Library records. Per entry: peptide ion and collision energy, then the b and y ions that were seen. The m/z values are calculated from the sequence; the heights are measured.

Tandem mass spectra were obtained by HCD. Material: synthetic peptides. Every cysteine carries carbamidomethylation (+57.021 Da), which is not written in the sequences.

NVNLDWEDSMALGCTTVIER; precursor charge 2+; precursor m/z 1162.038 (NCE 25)
175.119; 12.0 <y_1+>
214.119; 17.0 <b_2+>
304.162; 19.0 <y_2+>
328.162; 25.0 <b_3+>
417.246; 32.0 <y_3+>
441.246; 13.0 <b_4+>
617.362; 8.0 <y_5+>
718.409; 8.0 <y_6+>
742.352; 15.0 <b_6+>
878.440; 21.0 <y_7+>
935.461; 100.0 <y_8+>
998.461; 11.0 <y_17++>
1048.546; 51.0 <y_9+>
1073.453; 10.0 <b_9+>
1119.583; 56.0 <y_10+>
1250.623; 21.0 <y_11+>
1275.531; 13.0 <b_11+>
1337.655; 30.0 <y_12+>
1388.615; 9.0 <b_12+>
1452.682; 48.0 <y_13+>
1581.725; 29.0 <y_14+>
1767.804; 31.0 <y_15+>
1882.831; 33.0 <y_16+>

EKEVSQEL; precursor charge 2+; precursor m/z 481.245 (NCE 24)
132.102; 100.0 <y_1+>
258.145; 8.0 <b_2+>
261.145; 36.0 <y_2+>
351.177; 7.0 <b_6++>
387.187; 8.0 <b_3+>
389.203; 9.0 <y_3+>
415.698; 21.0 <b_7++>
476.235; 46.0 <y_4+>
486.256; 37.0 <b_4+>
573.288; 9.0 <b_5+>
575.304; 4.0 <y_5+>
701.346; 30.0 <b_6+>
704.346; 8.0 <y_6+>
830.389; 65.0 <b_7+>
832.441; 3.0 <y_7+>

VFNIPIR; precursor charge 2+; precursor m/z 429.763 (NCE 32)
175.119; 57.0 <y_1+>
247.144; 21.0 <b_2+>
288.203; 11.0 <y_2+>
361.187; 10.0 <b_3+>
385.256; 52.0 <y_3+>
498.340; 18.0 <y_4+>
612.383; 100.0 <y_5+>
759.451; 37.0 <y_6+>

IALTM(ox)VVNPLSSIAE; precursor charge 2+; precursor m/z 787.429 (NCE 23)
148.060; 19.6 <y_1+>
185.128; 11.8 <b_2+>
219.098; 100.0 <y_2+>
298.213; 5.9 <b_3+>
332.182; 15.7 <y_3+>
399.260; 5.9 <b_4+>
419.214; 15.7 <y_4+>
506.246; 19.6 <y_5+>
546.296; 13.7 <b_5+>
645.364; 23.5 <b_6+>
716.383; 78.4 <y_7+>
744.432; 56.9 <b_7+>
830.425; 35.3 <y_8+>
858.475; 76.4 <b_8+>
929.494; 5.9 <y_9+>
955.528; 3.9 <b_9+>
1028.562; 5.9 <y_10+>
1068.612; 27.4 <b_10+>
1155.644; 15.7 <b_11+>
1242.676; 27.4 <b_12+>
1276.645; 3.9 <y_12+>
1355.760; 7.8 <b_13+>

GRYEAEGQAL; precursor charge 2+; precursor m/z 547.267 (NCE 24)
132.102; 24.0 <y_1+>
203.139; 57.0 <y_2+>
214.130; 2.0 <b_2+>
331.198; 3.0 <y_3+>
353.661; 2.0 <b_6++>
382.172; 6.0 <b_7++>
388.219; 5.0 <y_4+>
446.201; 54.0 <b_8++>
481.720; 86.0 <b_9++>
506.236; 9.0 <b_4+>
517.262; 3.0 <y_5+>
577.273; 16.0 <b_5+>
588.299; 3.0 <y_6+>
706.315; 41.0 <b_6+>
763.337; 13.0 <b_7+>
891.396; 100.0 <b_8+>
962.433; 40.0 <b_9+>

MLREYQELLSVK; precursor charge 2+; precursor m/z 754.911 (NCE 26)
147.113; 72.0 <y_1+>
245.132; 4.0 <b_2+>
246.181; 60.0 <y_2+>
333.213; 100.0 <y_3+>
401.233; 13.0 <b_3+>
446.297; 37.0 <y_4+>
475.724; 32.0 <b_7++>
530.276; 4.0 <b_4+>
532.266; 71.0 <b_8++>
559.381; 29.0 <y_5+>
588.808; 27.0 <b_9++>
632.324; 38.0 <b_10++>
681.858; 3.0 <b_11++>
688.424; 6.0 <y_6+>
693.339; 5.0 <b_5+>
821.397; 19.0 <b_6+>
950.440; 66.0 <b_7+>
979.546; 10.0 <y_8+>
1063.524; 70.0 <b_8+>
1108.589; 13.0 <y_9+>
1176.608; 77.0 <b_9+>
1263.640; 61.0 <b_10+>
1362.709; 68.0 <b_11+>

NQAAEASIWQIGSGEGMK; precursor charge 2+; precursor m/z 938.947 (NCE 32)
147.113; 6.0 <y_1+>
243.109; 100.0 <b_2+>
278.153; 4.0 <y_2+>
314.146; 73.0 <b_3+>
335.175; 17.0 <y_3+>
385.183; 23.0 <b_4+>
464.217; 6.0 <y_4+>
514.226; 15.0 <b_5+>
521.239; 20.0 <y_5+>
585.263; 7.0 <b_6+>
608.271; 23.0 <y_6+>
665.292; 93.0 <y_7+>
672.295; 3.0 <b_7+>
778.376; 60.0 <y_8+>
906.435; 29.0 <y_9+>
1092.514; 77.0 <y_10+>
1205.598; 21.0 <y_11+>
1292.630; 46.0 <y_12+>
1363.667; 33.0 <y_13+>
1492.710; 26.0 <y_14+>
1563.747; 23.0 <y_15+>
1634.784; 24.0 <y_16+>

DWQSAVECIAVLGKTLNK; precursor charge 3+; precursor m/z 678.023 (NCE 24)
302.114; 40.0 <b_2+>
430.172; 15.0 <b_3+>
517.204; 5.0 <b_4+>
588.241; 3.0 <b_5+>
608.858; 4.0 <y_11++>
660.404; 3.0 <y_6+>
673.379; 13.0 <y_12++>
687.310; 2.0 <b_6+>
722.913; 34.0 <y_13++>
758.432; 27.0 <y_14++>
773.488; 3.0 <y_7+>
801.948; 100.0 <y_15++>
865.977; 85.0 <y_16++>

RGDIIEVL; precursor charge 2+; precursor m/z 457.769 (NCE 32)
132.102; 20.0 <y_1+>
231.170; 9.0 <y_2+>
329.157; 9.0 <b_3+>
442.241; 22.0 <b_4+>
555.325; 25.0 <b_5+>
684.367; 100.0 <b_6+>
783.436; 15.0 <b_7+>

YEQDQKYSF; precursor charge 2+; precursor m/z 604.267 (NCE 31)
166.086; 100.0 <y_1+>
253.118; 79.0 <y_2+>
293.113; 95.0 <b_2+>
416.182; 10.0 <y_3+>
421.172; 15.0 <b_3+>
458.214; 7.0 <y_7++>
521.727; 3.0 <b_8++>
536.199; 15.0 <b_4+>
544.277; 55.0 <y_4+>
664.257; 15.0 <b_5+>
672.335; 25.0 <y_5+>
787.362; 30.0 <y_6+>
792.352; 26.0 <b_6+>
915.421; 44.0 <y_7+>
955.416; 25.0 <b_7+>
1042.448; 10.0 <b_8+>
1044.463; 15.0 <y_8+>

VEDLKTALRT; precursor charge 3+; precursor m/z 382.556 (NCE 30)
120.066; 2.0 <y_1+>
229.118; 11.0 <b_2+>
276.167; 5.0 <y_2+>
344.145; 9.0 <b_3+>
345.219; 19.0 <y_6++>
389.251; 12.0 <y_3+>
401.761; 16.0 <y_7++>
459.274; 17.0 <y_8++>
460.288; 43.0 <y_4+>
523.796; 27.0 <y_9++>
561.336; 100.0 <y_5+>
689.430; 27.0 <y_6+>
802.515; 4.0 <y_7+>

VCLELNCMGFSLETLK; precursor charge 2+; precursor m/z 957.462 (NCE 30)
147.113; 11.0 <y_1+>
260.106; 100.0 <b_2+>
260.197; 8.0 <y_2+>
361.245; 18.0 <y_3+>
373.190; 36.0 <b_3+>
490.287; 15.0 <y_4+>
502.233; 28.0 <b_4+>
603.371; 13.0 <y_5+>
615.317; 10.0 <b_5+>
690.403; 28.0 <y_6+>
729.360; 10.0 <b_6+>
837.472; 14.0 <y_7+>
889.391; 7.0 <b_7+>
894.493; 58.0 <y_8+>
1025.534; 38.0 <y_9+>
1185.564; 49.0 <y_10+>
1299.607; 80.0 <y_11+>
1412.691; 50.0 <y_12+>
1541.734; 32.0 <y_13+>
1654.818; 23.0 <y_14+>

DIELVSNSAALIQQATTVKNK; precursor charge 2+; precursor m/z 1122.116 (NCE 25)
229.118; 11.1 <b_2+>
261.156; 29.6 <y_2+>
358.161; 59.3 <b_3+>
389.251; 85.2 <y_3+>
471.245; 100.0 <b_4+>
488.319; 18.5 <y_4+>
570.313; 55.6 <b_5+>
589.367; 25.9 <y_5+>
690.414; 22.2 <y_6+>
761.452; 22.2 <y_7+>
837.463; 70.4 <y_16++>
858.420; 14.8 <b_8+>
886.997; 44.4 <y_17++>
889.510; 22.2 <y_8+>
943.539; 62.9 <y_18++>
1000.495; 40.7 <b_10+>
1008.060; 33.3 <y_19++>
1017.569; 66.7 <y_9+>
1064.602; 55.6 <y_20++>
1130.653; 51.9 <y_10+>
1226.663; 25.9 <b_12+>
1243.737; 25.9 <y_11+>
1314.774; 44.4 <y_12+>